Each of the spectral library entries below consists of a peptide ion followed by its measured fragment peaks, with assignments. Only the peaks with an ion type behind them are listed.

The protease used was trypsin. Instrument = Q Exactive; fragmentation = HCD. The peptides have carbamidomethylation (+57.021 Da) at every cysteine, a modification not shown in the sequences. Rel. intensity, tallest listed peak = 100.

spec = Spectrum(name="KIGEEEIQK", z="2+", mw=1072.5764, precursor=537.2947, peak_list={101.071: (17, "Q immonium"), 102.055: (12, "E immonium"), 129.102: (100, "y1-H2O"), 130.086: (23, "y1-NH3"), 147.113: (29, "y1"), 225.160: (10, "b2-NH3"), 257.161: (12, "y2-H2O"), 258.145: (34, "y2-NH3"), 275.172: (15, "y2"), 282.182: (9, "b3-NH3"), 315.167: (17, "y5-NH3^2+"), 354.166: (8, "internal EEI-H2O"), 372.176: (11, "internal EEI"), 410.240: (7, "b4-H2O"), 428.250: (8, "b4"), 500.273: (12, "y4-NH3"), 517.300: (7, "y4"), 528.781: (20, "precursor-NH3^2+"), 529.296: (8, "a5"), 557.293: (11, "b5"), 775.389: (28, "y6"), 799.423: (29, "b7"), 832.398: (24, "y7"), 945.479: (23, "y8")})
Match confidence: 0.95